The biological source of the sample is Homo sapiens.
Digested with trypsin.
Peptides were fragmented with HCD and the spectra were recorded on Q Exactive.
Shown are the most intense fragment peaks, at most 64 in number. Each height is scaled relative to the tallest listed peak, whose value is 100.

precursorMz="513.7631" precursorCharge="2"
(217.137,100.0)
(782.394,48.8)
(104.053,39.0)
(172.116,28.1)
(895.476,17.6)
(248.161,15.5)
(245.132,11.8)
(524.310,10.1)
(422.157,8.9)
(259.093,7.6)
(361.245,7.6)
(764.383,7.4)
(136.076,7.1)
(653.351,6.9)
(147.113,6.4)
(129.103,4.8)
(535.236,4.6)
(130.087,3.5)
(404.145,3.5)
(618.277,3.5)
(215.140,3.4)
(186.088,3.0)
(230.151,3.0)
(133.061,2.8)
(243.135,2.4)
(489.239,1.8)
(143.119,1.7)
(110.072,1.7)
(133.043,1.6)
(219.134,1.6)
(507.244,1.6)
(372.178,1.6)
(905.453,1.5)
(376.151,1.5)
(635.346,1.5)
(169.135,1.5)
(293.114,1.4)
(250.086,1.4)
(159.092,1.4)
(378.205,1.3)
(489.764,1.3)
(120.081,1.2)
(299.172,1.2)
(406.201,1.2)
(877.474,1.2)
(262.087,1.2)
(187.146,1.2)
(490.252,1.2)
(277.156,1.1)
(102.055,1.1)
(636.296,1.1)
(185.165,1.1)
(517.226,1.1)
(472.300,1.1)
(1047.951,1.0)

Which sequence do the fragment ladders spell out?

Precursor at m/z 513.7631 and 2+, hence neutral mass 1025.512 Da.

Beginning at water plus a proton (19.018), read the y ions from the C-terminus:
y1 147.113: +128.095 = K
y2 248.161: +101.048 = T
y3 361.245: +113.084 = L/I
y4 524.310: +163.065 = Y
y5 653.351: +129.041 = E
y6 782.394: +129.043 = E
y7 895.476: +113.082 = L/I
From the end of the y ladder to the whole peptide (MH+): 131.04 = M

The spectrum is assigned to MIEEYLTK, calculated mass 1025.510 Da. These steps cannot tell L from I.

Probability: 0.99
Identified fragments: {"imm. E": 102.055, "imm. M": 104.053, "y1-H2O+": 129.103, "y1-NH3+": 130.087, "imm. Y": 136.076, "y1+": 147.113, "int LT-CO": 187.146, "int LT": 215.140, "a2+": 217.137, "y2-H2O+": 230.151, "int IE": 243.135, "b2+": 245.132, "y2+": 248.161, "int EE": 259.093, "int YL": 277.156, "int EY": 293.114, "y3+": 361.245, "int IEE": 372.178, "int YLT": 378.205, "int EEY-H2O": 404.145, "int EYL": 406.201, "int EEY": 422.157, "int EYLT": 507.244, "y4+": 524.310, "y5-H2O+": 635.346, "y5+": 653.351, "y6-H2O+": 764.383, "y6+": 782.394, "y7-H2O+": 877.474, "y7+": 895.476}